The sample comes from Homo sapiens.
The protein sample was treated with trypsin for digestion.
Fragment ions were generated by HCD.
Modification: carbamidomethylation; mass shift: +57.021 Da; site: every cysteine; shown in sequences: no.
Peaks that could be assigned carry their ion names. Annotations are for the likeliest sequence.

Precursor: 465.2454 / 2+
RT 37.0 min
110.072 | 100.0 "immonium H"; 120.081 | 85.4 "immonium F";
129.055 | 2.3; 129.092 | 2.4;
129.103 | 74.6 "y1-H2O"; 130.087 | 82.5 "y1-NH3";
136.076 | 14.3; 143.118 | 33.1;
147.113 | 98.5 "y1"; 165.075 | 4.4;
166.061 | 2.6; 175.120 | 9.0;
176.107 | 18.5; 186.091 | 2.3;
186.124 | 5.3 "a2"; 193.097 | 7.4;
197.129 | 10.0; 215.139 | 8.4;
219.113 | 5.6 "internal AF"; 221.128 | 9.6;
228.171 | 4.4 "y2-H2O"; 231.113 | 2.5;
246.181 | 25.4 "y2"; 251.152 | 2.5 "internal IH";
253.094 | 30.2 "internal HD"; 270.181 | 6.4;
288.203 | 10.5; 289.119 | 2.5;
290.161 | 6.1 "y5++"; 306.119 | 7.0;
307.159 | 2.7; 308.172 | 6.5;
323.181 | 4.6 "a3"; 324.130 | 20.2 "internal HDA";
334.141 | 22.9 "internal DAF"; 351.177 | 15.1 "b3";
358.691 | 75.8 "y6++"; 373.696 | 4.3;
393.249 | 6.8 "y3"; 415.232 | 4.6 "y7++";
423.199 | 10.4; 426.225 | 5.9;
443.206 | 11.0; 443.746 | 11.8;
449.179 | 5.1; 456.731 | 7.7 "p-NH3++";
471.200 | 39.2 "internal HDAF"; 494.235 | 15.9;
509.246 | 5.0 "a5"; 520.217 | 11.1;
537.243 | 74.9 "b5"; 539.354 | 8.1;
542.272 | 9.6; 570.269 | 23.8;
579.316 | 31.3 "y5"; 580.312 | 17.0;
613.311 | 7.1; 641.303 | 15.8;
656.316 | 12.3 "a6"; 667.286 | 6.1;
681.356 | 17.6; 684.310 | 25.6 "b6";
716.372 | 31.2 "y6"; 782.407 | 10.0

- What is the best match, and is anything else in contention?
  1) (carb)-GIHDAFVK (near certain)

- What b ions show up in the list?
  b3, b5 and b6.

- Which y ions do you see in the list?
  y1, y2, y3, y5, y6 and y7.

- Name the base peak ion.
  Ion: immonium H. m/z: 110.072. Corresponds to the immonium ion of histidine.